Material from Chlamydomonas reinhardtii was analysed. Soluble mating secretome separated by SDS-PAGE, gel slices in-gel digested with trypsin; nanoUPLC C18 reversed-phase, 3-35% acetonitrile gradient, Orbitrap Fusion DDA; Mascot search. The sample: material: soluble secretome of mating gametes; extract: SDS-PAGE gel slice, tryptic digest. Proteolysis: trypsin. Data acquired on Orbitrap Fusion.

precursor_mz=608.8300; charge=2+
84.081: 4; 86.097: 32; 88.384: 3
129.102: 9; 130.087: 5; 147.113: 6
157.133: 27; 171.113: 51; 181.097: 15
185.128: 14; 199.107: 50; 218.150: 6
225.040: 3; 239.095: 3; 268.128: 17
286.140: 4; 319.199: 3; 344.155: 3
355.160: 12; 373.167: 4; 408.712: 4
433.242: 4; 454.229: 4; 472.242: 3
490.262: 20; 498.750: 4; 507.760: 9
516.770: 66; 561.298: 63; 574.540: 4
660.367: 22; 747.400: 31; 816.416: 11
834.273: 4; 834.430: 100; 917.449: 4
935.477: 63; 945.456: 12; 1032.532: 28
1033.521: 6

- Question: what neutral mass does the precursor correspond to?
  Neutral mass: 1215.645 Da; formula: (m/z − 1.00728) × 2.

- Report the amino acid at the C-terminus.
  That is lysine (K).

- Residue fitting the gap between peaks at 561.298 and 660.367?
  For a gap of 99.069, the match is valine (V), with residue mass 99.068.

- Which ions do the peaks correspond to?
  147.11 -> y1 | 218.15 -> y2 | 319.20 -> y3 | 433.24 -> y4 | 490.26 -> y5 | 561.30 -> y6 | 660.37 -> y7 | 747.40 -> y8 | 834.43 -> y9 | 935.48 -> y10 | 1032.53 -> y11 | 516.77 -> y11²⁺ | 185.13 -> b2 | 129.10 -> y1-H2O | 130.09 -> y1-NH3 | 816.42 -> y9-H2O | 408.71 -> y9-H2O²⁺ | 507.76 -> y11-H2O²⁺ | 157.13 -> a2 | 171.11 -> int(VA) | 181.10 -> int(PT-H2O) | 199.11 -> int(PT) | 268.13 -> int(PTS-H2O) | 286.14 -> int(PTS) | 344.16 -> int(AGNT) | 472.24 -> int(PTSSV) | 84.08 -> K-NH3 immonium | 86.10 -> L/I immonium

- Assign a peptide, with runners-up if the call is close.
  - LAPTSSVAGNTAK: high

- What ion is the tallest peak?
  Assignment for m/z 834.430: y9, i.e. the last 9 residues (SSVAGNTAK), charge 1+.

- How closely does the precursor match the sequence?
  Taking 608.8302 as the calculated m/z, the error equals -0.4 ppm.

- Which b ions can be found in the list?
  b2.

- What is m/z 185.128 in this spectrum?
  At m/z 185.128: b2, corresponding to the first 2 residues (LA), charge 1+.